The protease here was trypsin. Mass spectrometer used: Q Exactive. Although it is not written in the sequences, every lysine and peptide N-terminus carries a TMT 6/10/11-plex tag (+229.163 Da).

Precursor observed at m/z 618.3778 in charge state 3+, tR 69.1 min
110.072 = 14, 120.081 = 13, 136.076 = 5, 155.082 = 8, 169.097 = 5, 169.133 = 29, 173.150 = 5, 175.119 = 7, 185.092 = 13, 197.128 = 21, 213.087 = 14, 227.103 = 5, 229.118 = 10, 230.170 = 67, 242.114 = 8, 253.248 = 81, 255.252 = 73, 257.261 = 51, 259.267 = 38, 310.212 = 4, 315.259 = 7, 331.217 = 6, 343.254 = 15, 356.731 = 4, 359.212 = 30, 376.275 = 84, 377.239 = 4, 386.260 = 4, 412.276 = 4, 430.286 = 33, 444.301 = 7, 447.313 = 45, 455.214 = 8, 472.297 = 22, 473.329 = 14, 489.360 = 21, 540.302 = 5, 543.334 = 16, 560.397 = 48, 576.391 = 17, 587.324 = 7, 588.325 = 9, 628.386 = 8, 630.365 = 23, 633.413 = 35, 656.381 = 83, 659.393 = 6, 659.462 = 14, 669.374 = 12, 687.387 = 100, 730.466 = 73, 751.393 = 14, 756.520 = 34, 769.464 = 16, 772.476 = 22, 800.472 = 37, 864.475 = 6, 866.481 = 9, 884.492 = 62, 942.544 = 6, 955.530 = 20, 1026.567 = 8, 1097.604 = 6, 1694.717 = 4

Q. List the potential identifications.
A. LSPELDAAAPVLAK, firm, 99%

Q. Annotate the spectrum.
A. y1 +K 376.28, y2 +A 447.31, y3 +L 560.40, y4 +V 659.46, y5 +P 756.52, b1 +L 343.25, b2 +S 430.29, b4 +PE 656.38, b5 +L 769.46, b6 +D 884.49, b7 +A 955.53, b8 +A 1026.57, b9 +A 1097.60, b2-18 412.28, b6-18 866.48, a1 315.26, a4 628.39, PVL internal 310.21, PELD internal 455.21, whole tag 230.17
Further peaks fit a co-eluting peptide: EIASGIIPDPGSLK [z=3] - b2 472.30, y2 489.36, b3 543.33, y3 576.39, b4 630.37, y4 633.41, b5 687.39, y5 730.47, b6 800.47, y7 942.54